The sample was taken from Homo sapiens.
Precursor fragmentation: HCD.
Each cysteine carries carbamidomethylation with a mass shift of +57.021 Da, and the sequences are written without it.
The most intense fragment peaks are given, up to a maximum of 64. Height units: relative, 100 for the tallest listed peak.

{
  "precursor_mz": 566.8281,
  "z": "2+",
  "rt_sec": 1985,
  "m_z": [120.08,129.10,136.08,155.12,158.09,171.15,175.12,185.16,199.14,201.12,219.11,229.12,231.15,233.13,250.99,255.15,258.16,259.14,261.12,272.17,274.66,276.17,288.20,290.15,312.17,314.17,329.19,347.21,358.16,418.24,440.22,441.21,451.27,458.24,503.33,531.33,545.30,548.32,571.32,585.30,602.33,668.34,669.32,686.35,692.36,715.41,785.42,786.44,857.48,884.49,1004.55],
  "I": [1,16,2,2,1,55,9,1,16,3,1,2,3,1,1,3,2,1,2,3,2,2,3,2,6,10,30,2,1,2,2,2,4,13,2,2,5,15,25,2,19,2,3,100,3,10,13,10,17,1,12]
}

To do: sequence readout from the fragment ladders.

A neutral mass of 1131.642 Da follows from the precursor at m/z 566.8281 with charge 2+.

y series, C-terminal end first, starting from the mass of water plus a proton (19.018):
y1 175.12: +156.10 = R
y ion 545.30: +370.18 = a stretch that the mass alone does not identify
y ion 602.33: +57.03 = G
y ion 715.41: +113.08 = L/I
y ion 857.48: +142.07 = a mass that would fit A + A
y ion 1004.55: +147.07 = F
Last y -> MH+ (whole peptide): 128.10 = K

b series read N-terminus first; origin at a proton (1.007):
b2 276.17: +275.16 = tentatively F + K, order unknown
b3 347.21: +71.04 = A
b4 418.24: +71.03 = A
b5 531.33: +113.09 = L/I

These steps get as far as KFAALG[370.18]R, leaving the gaps open. Each L may be isoleucine.

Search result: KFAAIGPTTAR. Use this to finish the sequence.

370.18 = PTTA (calculated 370.185)
Peptide mass: 1131.640 Da (calculated).

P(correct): 0.99
What each peak is: 175.12 -> y(1) | 545.30 -> y(5) | 602.33 -> y(6) | 715.41 -> y(7) | 857.48 -> y(9) | 1004.55 -> y(10) | 276.17 -> b(2) | 347.21 -> b(3) | 418.24 -> b(4) | 531.33 -> b(5) | 158.09 -> y(1)-17 | 585.30 -> y(6)-17 | 258.16 -> b(2)-18 | 259.14 -> b(2)-17 | 329.19 -> b(3)-18 | 571.32 -> b(6)-17 | 503.33 -> a(5) | 290.15 -> int FAA | 120.08 -> imm F